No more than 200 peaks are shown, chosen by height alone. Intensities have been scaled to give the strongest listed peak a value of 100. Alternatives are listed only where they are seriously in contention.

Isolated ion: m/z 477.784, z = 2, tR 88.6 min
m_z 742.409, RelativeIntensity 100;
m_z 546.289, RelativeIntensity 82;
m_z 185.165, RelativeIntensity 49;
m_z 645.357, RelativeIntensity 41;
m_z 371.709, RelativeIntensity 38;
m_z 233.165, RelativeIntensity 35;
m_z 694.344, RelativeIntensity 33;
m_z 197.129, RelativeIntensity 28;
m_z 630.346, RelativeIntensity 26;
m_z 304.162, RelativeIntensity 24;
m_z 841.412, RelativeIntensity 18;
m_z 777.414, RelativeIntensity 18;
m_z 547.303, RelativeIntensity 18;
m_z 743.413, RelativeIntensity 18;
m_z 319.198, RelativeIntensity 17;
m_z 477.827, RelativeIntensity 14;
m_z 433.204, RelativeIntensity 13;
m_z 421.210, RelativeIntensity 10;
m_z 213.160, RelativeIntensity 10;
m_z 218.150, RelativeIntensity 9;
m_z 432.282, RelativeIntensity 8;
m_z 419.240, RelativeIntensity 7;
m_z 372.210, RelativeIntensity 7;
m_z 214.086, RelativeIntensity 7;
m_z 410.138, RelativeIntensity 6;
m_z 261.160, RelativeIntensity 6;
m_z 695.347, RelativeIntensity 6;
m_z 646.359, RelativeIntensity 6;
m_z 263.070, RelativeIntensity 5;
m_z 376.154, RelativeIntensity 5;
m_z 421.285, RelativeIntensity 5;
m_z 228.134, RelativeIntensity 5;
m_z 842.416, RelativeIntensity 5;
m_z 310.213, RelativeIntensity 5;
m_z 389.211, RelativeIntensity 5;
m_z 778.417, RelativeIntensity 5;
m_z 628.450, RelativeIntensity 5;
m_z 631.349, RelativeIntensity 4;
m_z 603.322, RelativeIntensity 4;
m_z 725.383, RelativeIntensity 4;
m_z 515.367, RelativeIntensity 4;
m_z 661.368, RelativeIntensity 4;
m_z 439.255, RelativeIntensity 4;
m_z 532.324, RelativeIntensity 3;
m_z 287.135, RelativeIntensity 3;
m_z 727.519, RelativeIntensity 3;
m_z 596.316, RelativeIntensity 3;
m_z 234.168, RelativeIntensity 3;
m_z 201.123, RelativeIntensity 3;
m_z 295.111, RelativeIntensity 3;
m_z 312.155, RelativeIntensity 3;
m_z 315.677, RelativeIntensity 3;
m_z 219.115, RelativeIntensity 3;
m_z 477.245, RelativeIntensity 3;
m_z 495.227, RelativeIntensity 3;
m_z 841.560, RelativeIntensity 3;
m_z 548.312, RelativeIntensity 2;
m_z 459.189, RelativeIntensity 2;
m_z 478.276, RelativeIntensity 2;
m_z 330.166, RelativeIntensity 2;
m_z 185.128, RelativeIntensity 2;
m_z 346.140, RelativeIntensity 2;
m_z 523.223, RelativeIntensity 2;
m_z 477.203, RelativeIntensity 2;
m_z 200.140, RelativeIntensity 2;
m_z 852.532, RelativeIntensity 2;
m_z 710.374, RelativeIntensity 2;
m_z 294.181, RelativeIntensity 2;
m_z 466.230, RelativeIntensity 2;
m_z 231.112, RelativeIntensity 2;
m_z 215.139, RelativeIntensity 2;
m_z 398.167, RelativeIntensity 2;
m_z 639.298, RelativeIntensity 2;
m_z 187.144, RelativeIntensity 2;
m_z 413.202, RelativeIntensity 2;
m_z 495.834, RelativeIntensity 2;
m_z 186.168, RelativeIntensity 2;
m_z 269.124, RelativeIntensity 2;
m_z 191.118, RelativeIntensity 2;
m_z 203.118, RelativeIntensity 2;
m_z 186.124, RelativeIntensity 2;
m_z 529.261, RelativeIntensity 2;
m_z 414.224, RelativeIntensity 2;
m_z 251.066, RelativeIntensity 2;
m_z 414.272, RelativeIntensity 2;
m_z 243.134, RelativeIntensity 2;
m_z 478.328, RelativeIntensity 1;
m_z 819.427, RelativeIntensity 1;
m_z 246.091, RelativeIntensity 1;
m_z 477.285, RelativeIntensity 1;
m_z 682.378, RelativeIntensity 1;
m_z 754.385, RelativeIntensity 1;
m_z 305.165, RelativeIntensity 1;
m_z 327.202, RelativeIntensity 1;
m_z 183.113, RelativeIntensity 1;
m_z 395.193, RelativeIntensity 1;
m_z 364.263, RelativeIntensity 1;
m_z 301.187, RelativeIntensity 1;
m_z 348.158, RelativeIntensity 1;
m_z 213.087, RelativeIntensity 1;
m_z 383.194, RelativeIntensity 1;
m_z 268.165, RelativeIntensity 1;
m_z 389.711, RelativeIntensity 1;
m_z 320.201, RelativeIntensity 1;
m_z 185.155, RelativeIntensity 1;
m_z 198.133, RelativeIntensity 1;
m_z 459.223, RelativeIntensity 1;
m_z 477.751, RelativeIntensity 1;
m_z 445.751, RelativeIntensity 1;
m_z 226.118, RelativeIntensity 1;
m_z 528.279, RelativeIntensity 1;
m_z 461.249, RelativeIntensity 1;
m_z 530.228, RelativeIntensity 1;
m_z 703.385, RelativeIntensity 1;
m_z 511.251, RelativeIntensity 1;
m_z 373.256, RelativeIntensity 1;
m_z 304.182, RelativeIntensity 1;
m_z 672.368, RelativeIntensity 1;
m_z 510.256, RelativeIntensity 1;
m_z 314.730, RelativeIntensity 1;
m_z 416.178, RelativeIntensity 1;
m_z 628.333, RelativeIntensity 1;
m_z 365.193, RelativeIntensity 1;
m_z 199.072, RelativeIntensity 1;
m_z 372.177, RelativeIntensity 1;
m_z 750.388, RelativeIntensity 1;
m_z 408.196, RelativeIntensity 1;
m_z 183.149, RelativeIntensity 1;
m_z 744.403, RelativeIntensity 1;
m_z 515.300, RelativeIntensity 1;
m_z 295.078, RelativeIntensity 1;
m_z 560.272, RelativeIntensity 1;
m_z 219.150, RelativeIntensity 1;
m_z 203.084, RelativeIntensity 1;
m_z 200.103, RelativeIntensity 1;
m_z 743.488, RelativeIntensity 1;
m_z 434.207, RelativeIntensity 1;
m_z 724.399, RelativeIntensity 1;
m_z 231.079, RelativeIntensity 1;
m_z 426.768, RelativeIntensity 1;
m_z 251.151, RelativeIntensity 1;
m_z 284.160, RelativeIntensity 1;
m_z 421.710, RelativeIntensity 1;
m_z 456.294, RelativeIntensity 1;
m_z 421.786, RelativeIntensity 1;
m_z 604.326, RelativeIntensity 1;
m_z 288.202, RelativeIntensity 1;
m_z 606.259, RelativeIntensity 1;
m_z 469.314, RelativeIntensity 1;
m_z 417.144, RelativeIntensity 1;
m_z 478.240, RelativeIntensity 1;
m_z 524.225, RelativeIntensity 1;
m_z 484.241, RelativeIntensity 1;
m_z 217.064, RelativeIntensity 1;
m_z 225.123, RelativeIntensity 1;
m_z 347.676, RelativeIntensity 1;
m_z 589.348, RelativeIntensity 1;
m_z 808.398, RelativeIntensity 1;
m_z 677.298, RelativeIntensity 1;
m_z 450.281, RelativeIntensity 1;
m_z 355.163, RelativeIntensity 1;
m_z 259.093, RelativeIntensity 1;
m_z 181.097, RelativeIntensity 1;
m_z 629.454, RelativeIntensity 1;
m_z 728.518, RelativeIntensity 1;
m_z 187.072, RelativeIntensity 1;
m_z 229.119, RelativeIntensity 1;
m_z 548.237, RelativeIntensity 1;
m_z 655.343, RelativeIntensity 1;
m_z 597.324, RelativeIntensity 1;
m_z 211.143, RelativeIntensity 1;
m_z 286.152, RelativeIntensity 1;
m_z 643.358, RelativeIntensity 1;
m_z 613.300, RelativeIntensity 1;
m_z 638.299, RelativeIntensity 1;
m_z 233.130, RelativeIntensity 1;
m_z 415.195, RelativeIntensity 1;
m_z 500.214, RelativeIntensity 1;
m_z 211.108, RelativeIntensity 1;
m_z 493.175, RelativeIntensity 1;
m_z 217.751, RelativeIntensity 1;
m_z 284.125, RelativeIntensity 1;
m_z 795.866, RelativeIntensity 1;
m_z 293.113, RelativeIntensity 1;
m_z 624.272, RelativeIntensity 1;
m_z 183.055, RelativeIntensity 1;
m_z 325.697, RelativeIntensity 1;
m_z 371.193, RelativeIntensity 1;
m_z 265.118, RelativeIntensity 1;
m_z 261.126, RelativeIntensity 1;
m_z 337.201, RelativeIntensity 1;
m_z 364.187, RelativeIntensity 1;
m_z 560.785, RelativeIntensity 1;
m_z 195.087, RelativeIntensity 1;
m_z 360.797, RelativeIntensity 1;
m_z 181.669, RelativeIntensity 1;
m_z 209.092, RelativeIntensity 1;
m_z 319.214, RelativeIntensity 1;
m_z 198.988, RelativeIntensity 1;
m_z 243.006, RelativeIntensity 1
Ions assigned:
* 304.162 = y2
* 433.204 = y3
* 546.289 = y4
* 645.357 = y5
* 742.409 = y6
* 371.709 = y6(2+)
* 213.160 = b2
* 310.213 = b3
* 286.152 = y2-H2O
* 287.135 = y2-NH3
* 415.195 = y3-H2O
* 416.178 = y3-NH3
* 528.279 = y4-H2O
* 529.261 = y4-NH3
* 628.333 = y5-NH3
* 724.399 = y6-H2O
* 725.383 = y6-NH3
* 185.165 = a2
* 183.149 = internal IP-CO
* 197.129 = internal PV
* 211.143 = internal IP
* 215.139 = internal IE-CO
* 225.123 = internal IE-H2O
* 243.134 = internal IE
* 259.093 = internal EE
* 372.177 = internal IEE
* 439.255 = internal PVIE
* 186.168 = a2 isotope
* 198.133 = internal PV isotope
* 305.165 = y2 isotope
* 372.210 = y6(2+) isotope
* 434.207 = y3 isotope
* 646.359 = y5 isotope
* 743.413 = y6 isotope
Matches:
  VIPVIEER [secure, 99%]
Modifications: none
Elemental formula: C43H75N11O13
Calculated mass: 953.5546 Da
Share of listed intensity explained: 49%
Taxon: Chlorobaculum tepidum
Order not fixed by the main ion series: V1-I2, E7-R8
Another precursor seems to contribute: LFM(ox)DITAK/2 at m/z 477.75, with y2 218.150, b2 261.160, y3 319.198, b3 408.196, y4 432.282, b4 523.223, y6 694.344, y7 841.412

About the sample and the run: Biological source: Chlorobaculum tepidum TLS. Experimental condition: material: whole cell lysate; time: 40 hours post incubation. Cleavage enzyme: trypsin. Fragmentation | HCD.